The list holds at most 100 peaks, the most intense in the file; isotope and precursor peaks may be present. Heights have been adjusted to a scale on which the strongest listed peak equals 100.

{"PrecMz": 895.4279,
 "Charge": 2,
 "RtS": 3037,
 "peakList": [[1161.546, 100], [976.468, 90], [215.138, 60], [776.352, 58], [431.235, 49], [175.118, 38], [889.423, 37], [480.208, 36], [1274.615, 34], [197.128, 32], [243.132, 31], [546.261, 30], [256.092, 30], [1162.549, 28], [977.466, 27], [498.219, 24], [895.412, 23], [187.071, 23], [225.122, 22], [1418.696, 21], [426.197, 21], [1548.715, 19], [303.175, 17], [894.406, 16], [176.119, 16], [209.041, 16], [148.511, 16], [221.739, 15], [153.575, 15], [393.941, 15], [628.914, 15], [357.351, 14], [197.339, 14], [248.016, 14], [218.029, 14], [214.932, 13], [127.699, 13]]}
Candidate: EIEGSLGQSLTEDQQR (confident)
Theoretical neutral mass: 1788.8490 Da; Error: -4.3 ppm; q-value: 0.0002; Neutral mass: 1788.841 Da; Order not fixed by the main ion series: E1-I2, G4-S5, G7-Q8, T11-E12
Fragment annotation: 175.118 -> y1; 187.071 -> int(EG); 215.138 -> a2; 225.122 -> b2-H2O; 243.132 -> b2; 303.175 -> y2; 431.235 -> y3; 498.219 -> b5-H2O; 546.261 -> y4; 776.352 -> y6; 889.423 -> y7; 976.468 -> y8; 977.466 -> y8+i; 1161.546 -> y10; 1162.549 -> y10+i; 1274.615 -> y11; 1418.696 -> y13

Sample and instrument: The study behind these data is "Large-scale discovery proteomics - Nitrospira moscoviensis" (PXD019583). Source species: Nitrospira moscoviensis. Proteolytic enzyme: trypsin. Instrument of acquisition: Q Exactive.